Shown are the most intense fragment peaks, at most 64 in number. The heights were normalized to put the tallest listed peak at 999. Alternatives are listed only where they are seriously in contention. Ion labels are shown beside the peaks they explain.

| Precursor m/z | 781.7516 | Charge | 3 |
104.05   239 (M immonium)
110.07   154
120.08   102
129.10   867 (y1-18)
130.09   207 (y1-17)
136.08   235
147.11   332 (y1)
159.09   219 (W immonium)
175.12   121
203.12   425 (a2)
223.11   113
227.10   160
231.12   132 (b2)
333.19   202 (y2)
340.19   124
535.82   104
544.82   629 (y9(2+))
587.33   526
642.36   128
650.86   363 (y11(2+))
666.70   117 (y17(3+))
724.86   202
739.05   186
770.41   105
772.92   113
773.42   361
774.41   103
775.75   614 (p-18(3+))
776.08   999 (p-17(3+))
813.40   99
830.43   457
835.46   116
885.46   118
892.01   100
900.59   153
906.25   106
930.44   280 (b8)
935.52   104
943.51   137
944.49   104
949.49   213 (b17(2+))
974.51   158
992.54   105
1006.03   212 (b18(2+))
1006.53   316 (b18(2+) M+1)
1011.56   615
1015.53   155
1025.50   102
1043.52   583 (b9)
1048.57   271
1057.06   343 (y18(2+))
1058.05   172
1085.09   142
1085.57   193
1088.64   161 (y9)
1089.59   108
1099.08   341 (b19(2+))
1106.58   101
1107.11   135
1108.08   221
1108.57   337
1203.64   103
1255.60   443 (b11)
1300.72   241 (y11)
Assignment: MVDEVREALPDGMGIRKLWK, probable
Chemical formula: C103H171N29O29S2
Calculated mass: 2342.2239 Da
Error: +3.9 ppm
Cleavages seen: 8 of 19
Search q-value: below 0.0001
Organism: Akkermansia muciniphila
Residues whose order the peaks leave open: M1-V2, E4-A8, P10-D11, G12-K17

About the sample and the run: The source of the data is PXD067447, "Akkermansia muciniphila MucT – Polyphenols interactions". Sample from Akkermansia muciniphila ATCC BAA-835. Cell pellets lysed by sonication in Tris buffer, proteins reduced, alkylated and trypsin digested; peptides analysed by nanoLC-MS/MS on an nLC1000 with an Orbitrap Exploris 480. Sample conditions: strain: MucT (ATCC BAA-835); material: cells; medium: basal medium; treatment: vehicle control; time: 21 h. Proteins were cut into peptides with trypsin. Spectra from Orbitrap Exploris 480, fragmentation method HCD.